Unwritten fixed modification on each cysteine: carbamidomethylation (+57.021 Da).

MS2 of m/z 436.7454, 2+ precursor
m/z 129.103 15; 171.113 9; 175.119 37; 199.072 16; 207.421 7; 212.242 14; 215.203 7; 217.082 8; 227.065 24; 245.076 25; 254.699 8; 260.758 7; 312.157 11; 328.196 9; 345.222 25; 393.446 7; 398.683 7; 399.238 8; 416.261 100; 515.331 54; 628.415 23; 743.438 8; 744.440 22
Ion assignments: 171.113 -> internal VA, 175.119 -> y1+, 217.082 -> a2+, 227.065 -> b2-H2O+, 245.076 -> b2+, 328.196 -> y3-NH3+, 345.222 -> y3+, 399.238 -> y4-NH3+, 416.261 -> y4+, 515.331 -> y5+, 628.415 -> y6+, 743.438 -> y7+
Matches: {"EDIVAGLR": "99%"}
PTMs: none
Chemical formula: C37H65N11O13
Theoretical neutral mass: 871.4763 Da
Mass error: -0.1 ppm
Cleavages seen: 6 of 7
Species: Acinetobacter junii

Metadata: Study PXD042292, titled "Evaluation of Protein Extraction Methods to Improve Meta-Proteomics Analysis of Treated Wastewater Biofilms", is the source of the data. Digestion enzyme: trypsin. Source instrument: Q Exactive HF.